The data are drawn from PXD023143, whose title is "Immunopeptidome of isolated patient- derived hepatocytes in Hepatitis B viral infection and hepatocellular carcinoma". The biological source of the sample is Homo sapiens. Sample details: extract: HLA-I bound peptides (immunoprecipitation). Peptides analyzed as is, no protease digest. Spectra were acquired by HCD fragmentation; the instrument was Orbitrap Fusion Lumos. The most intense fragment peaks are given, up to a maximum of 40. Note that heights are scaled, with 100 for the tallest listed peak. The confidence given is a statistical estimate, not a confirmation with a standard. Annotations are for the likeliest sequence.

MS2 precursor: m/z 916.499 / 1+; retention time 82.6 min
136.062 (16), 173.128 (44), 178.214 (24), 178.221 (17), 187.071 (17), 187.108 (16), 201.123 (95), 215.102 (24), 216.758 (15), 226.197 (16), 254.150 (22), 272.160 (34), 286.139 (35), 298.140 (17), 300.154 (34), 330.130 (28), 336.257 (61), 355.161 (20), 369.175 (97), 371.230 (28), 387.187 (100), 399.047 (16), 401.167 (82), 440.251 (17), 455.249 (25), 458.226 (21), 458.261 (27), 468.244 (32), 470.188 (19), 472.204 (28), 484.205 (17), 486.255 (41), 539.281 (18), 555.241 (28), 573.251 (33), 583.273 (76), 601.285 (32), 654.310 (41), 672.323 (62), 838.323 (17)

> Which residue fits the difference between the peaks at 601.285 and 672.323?
For a gap of 71.038, the match is alanine (A), with residue mass 71.037.

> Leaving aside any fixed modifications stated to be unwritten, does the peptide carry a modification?
None to report.

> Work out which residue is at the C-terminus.
Residue: leucine or isoleucine (L/I).

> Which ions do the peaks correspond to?
b(2) +SL at 201.12 | b(3) +A at 272.16 | b(4) +D at 387.19 | b(5) +V at 486.26 | b(6) +D at 601.29 | b(7) +A at 672.32 | b(4)-18 at 369.18 | b(5)-18 at 468.24 | b(6)-18 at 583.27 | b(7)-18 at 654.31 | a(2) at 173.13 | a(5) at 458.26 | AD internal at 187.07 | DV-28 internal at 187.11 | DV internal at 215.10 | ADV internal at 286.14 | LAD internal at 300.15 | DVD internal at 330.13 | ADVD internal at 401.17

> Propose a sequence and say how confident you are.
SLADVDAIL [almost certain, 99%]